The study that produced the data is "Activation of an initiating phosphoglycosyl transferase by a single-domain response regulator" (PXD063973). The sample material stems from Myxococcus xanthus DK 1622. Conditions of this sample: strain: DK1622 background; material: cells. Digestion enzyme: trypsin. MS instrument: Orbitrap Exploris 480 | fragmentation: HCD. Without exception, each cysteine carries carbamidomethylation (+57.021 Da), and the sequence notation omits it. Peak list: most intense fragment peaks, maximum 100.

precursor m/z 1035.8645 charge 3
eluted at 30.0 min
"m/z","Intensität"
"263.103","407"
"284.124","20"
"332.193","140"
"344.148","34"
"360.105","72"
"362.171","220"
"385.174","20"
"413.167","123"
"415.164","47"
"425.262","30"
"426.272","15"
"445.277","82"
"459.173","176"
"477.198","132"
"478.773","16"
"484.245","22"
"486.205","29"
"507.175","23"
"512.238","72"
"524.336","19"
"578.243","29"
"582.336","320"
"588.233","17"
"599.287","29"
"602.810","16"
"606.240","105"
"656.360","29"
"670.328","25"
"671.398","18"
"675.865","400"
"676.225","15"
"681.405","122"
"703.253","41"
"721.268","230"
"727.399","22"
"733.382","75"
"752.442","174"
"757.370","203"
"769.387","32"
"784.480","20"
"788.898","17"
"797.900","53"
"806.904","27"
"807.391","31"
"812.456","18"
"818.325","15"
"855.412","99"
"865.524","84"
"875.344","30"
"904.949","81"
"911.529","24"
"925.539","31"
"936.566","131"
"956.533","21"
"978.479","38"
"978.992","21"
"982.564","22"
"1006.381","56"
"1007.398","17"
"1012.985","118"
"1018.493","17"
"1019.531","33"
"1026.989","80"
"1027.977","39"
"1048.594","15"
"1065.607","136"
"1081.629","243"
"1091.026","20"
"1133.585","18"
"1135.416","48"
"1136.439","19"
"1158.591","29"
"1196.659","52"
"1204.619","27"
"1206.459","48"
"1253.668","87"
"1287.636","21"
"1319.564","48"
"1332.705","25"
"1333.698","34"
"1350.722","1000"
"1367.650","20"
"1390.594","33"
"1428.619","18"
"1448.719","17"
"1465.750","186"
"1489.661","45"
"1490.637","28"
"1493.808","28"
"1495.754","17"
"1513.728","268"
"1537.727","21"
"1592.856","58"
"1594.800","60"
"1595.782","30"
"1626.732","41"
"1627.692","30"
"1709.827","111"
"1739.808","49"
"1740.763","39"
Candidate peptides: {"VAALAKEELGVPEGEVPEESDGDLFVHLR": "almost certain, 99%"}
Modifications: none; Precursor mass error: +1.6 ppm; From protein: Pentapeptide repeat protein (MXAN_5913, Q1CZX3); Location: 458-486; Taxon: Myxococcus xanthus; Neutral mass: 3104.572 Da
Ions assigned: y13 (1513.728); b11 (1081.629); y13++ (757.370); y18++ (1012.985); y14-H2O (1594.800); b16 (1592.856); y14-H2O++ (797.900); b9 (925.539); y3 (425.262); y14-NH3 (1595.782); y10 (1158.591); b15 (1493.808); y14++ (806.904); b10 (982.564); y8 (956.533); y11 (1287.636); y20++ (1091.026); y25-NH3++ (1367.650); y6 (784.480); y4 (524.336); y5 (671.398); b8 (812.456); y8++ (478.773); b5 (426.272)
Apparently also in the isolation window: DFVDEDPGMEALAVHINAK (2+, m/z 1035.99): b2 (263.103); y3 (332.193); b3 (362.171); y4 (445.277); b4 (477.198); y5 (582.336); b5 (606.240); y6 (681.405); b6 (721.268); y7 (752.442); b7 (818.325); y8 (865.524); b8 (875.344); y9 (936.566); b9 (1006.381); y10 (1065.607); b11 (1206.459); y12 (1253.668); y13 (1350.722); b13 (1390.594); y14 (1465.750); b14 (1489.661); y16 (1709.827); b16 (1739.808)